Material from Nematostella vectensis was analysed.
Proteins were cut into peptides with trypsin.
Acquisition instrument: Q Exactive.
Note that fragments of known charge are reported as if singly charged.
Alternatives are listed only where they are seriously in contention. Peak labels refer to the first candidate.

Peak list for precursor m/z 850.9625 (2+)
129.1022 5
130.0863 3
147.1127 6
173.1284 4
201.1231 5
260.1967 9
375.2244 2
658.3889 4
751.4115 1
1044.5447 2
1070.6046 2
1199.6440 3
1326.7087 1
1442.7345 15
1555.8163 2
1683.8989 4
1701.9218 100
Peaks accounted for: {"y1": 147.1127, "y2": 260.1967, "y3": 375.2244, "y10": 1199.6440, "b2": 201.1231, "b6": 658.3889, "b12": 1326.7087, "y1-H2O": 129.1022, "y1-NH3": 130.0863, "a2": 173.1284}
Call: SLVTTRPTVNEQDLK
Probability: 0.90
Modified residues: none | Monoisotopic mass: 1699.9105 Da | Error: -0.0 ppm | Matched intensity: 25% | Backbone bonds with an ion: 6 of 14 | Source protein: vesicle-fusing ATPase (NEMVEDRAFT_v1g245819, A7SK75) | Protein's organism: Nematostella vectensis | Order taken from the database: S1-L2, V3-T5, P7-Q12